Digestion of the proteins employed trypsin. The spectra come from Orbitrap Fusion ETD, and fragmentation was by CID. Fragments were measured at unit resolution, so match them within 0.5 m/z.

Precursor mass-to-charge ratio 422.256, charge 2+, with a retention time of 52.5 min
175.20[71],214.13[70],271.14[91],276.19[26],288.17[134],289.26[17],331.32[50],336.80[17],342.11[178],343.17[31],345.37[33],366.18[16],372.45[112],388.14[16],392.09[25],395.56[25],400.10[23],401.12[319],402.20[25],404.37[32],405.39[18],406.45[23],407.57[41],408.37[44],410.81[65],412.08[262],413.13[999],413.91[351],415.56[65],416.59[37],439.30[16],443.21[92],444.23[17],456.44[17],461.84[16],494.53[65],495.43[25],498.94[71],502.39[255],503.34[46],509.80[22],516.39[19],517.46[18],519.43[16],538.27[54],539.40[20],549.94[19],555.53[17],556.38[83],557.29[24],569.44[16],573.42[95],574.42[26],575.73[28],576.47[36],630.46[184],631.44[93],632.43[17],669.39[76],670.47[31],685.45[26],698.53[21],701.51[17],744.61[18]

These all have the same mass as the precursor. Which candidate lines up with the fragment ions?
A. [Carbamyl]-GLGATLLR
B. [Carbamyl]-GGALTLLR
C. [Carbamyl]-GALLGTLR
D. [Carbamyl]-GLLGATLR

The answer is A, [Carbamyl]-GLGATLLR. b and y ions matched: 13 for A, 9 for B, 6 for C and 8 for D.

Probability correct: 0.90
What each peak is:
m/z 175.20: y1 +R
m/z 288.17: y2 +L
m/z 401.12: y3 +L
m/z 502.39: y4 +T
m/z 573.42: y5 +A
m/z 630.46: y6 +G
m/z 372.45: y7²⁺ +L
m/z 214.13: b2 +[Carbamyl]-GL
m/z 271.14: b3 +G
m/z 342.11: b4 +A
m/z 443.21: b5 +T
m/z 669.39: b7 +LL
m/z 538.27: b6-H2O
m/z 556.38: b6 or y5-NH3
m/z 413.13: parent-H2O²⁺
m/z 402.20: y3+i
m/z 444.23: b5+i
m/z 503.34: y4+i
m/z 539.40: b6-H2O+i
m/z 574.42: y5+i
m/z 631.44: y6+i
m/z 670.47: b7+i